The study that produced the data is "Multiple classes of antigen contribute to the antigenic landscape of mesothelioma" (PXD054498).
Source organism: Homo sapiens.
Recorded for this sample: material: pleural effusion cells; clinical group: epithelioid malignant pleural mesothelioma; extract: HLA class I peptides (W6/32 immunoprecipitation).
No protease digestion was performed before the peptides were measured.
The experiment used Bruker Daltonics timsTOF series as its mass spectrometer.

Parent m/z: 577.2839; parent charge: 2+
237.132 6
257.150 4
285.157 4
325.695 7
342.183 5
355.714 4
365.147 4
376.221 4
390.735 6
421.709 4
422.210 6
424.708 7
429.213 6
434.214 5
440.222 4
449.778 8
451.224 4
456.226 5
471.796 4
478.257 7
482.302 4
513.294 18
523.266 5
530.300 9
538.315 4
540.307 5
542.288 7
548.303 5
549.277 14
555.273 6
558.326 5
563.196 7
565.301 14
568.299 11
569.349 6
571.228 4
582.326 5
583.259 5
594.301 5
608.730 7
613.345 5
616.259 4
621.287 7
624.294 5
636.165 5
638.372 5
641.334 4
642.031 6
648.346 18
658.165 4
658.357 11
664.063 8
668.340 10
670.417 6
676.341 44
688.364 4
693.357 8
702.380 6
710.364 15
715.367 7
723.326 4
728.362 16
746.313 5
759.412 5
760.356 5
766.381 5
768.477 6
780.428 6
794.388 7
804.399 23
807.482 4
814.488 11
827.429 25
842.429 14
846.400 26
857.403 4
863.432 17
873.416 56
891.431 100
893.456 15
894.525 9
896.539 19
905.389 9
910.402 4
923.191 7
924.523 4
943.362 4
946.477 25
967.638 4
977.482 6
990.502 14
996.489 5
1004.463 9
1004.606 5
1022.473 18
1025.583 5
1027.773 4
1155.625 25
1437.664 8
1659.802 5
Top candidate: YYLHVQSML
How sure: 99%
Other possibilities: nothing close
Mass error: -9.1 ppm
Intensity explained: 31%
Backbone bonds with an ion: 5 of 8
From protein: Guanine nucleotide exchange protein SMCR8 (SMCR8, Q8TEV9)
Position in protein: 843-851
Observed mass: 1152.553 Da
Assignments: 891.431 [b_7] | 873.416 [b_7-H2O] | 676.341 [b_5] | 804.399 [b_6] | 648.346 [a_5] | 1022.473 [b_8] | 863.432 [a_7] | 990.502 [y_8] | 1004.463 [b_8-H2O]